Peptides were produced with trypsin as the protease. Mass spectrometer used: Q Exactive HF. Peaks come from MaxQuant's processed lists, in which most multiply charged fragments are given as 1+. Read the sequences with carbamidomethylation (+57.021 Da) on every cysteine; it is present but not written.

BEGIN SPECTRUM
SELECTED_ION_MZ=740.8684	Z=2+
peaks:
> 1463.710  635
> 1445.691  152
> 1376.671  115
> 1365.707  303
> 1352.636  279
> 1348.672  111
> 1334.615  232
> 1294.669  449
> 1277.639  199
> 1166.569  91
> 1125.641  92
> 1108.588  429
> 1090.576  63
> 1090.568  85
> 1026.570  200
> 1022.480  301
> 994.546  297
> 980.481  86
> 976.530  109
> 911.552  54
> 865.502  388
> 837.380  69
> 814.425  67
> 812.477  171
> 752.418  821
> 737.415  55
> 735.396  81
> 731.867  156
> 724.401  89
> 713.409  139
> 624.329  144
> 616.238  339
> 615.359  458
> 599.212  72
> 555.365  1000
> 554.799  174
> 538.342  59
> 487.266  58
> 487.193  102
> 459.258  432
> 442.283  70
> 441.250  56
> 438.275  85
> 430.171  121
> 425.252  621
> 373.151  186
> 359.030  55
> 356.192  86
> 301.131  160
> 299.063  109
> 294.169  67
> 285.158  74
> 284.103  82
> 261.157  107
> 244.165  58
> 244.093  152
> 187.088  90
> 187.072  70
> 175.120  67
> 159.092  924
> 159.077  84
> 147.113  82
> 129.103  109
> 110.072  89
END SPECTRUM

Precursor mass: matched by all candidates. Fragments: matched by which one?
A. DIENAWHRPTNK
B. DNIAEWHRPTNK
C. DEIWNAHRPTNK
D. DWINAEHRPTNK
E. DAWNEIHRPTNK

Best fit: E
A count of matched b and y ions gives 8 for A, 8 for B, 8 for C, 8 for D and 17 for E.

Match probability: 0.99
Fragment annotation:
mz,ion
110.072,immonium H
129.103,y1-18
147.113,y1
159.077,a2
159.092,immonium W
187.072,b2
244.093,int NE
261.157,y2
294.169,int HR
301.131,int WN
373.151,b3
430.171,int WNE
441.250,y4-18
459.258,y4
487.193,b4
554.799,y9^2+
599.212,b5-17
615.359,y5
616.238,b5
731.867,prec-18^2+
735.396,y6-17
752.418,y6
865.502,y7
976.530,y8-18
994.546,y8
1022.480,b8
1090.576,y9-18
1108.588,y9
1277.639,y10-17
1294.669,y10
1334.615,b11
1348.672,y11-17
1365.707,y11